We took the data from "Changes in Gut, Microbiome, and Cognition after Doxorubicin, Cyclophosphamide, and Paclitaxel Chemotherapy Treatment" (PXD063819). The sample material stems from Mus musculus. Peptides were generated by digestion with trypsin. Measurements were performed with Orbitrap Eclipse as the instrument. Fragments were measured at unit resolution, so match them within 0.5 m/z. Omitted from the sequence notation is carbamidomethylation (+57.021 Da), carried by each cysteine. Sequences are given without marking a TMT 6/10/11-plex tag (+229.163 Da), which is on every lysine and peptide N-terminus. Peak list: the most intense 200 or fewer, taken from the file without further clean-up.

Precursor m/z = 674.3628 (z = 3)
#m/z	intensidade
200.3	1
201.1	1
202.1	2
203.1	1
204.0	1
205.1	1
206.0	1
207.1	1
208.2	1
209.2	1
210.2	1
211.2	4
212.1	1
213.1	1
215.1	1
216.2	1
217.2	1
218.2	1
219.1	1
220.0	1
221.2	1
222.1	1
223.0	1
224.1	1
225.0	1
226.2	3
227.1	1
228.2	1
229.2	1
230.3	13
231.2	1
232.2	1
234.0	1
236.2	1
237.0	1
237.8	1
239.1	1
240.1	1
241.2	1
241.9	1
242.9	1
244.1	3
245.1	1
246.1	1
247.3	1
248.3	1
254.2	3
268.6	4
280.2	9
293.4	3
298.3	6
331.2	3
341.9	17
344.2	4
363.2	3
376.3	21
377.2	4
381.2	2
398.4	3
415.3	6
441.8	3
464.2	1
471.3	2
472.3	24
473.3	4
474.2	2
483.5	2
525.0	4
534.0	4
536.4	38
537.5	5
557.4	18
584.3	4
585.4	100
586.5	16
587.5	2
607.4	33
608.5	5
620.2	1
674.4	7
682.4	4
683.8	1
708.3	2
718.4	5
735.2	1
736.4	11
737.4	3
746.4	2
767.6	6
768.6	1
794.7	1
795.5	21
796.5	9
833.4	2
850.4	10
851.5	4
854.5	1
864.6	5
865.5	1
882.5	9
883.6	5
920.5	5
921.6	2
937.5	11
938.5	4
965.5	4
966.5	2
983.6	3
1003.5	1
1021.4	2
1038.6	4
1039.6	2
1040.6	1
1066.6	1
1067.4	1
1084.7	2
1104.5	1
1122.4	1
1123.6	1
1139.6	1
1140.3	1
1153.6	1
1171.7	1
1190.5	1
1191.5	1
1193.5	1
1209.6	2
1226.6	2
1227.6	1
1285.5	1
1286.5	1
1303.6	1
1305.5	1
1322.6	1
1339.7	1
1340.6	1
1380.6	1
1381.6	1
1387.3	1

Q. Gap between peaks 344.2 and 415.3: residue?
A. Observed difference: 71.1. Matching residue: alanine (A). Residue mass: 71.0.

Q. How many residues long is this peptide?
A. Number of residues: 15.

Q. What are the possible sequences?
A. NAGLPLSTTSNEACK
Confidence: 99%

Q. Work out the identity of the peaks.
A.
ion	m/z
b5 2+	341.9
b1	344.2
y1	376.3
y1 iso1	377.2
b2	415.3
b7 2+	441.8
b3	472.3
b3 iso1	473.3
b9-H2O 2+	534.0
y2	536.4
y2 iso1	537.5
a4	557.4
b4	585.4
y3	607.4
y3 iso1	608.5
b5	682.4
y4-H2O	718.4
y4	736.4
y4 iso1	737.4
a6	767.6
b6	795.5
b6 iso1	796.5
y5	850.4
y5 iso1	851.5
b7-H2O	864.6
b7-H2O iso1	865.5
b7	882.5
b7 iso1	883.6
y6-NH3	920.5
y6-NH3 iso1	921.6
y6	937.5
y6 iso1	938.5
b8	983.6
y7	1038.6
y7 iso1	1039.6
y9-NH3	1209.6
y9	1226.6
y9 iso1	1227.6

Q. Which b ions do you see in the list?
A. b1, b2, b3, b4, b5, b6, b7 and b8.

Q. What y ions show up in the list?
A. y1, y2, y3, y4, y5, y6, y7 and y9.

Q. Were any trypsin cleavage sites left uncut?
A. None were missed.

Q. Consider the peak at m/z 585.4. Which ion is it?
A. At m/z 585.4 the ion is b4, which denotes the first 4 residues (NAGL), charge 1+.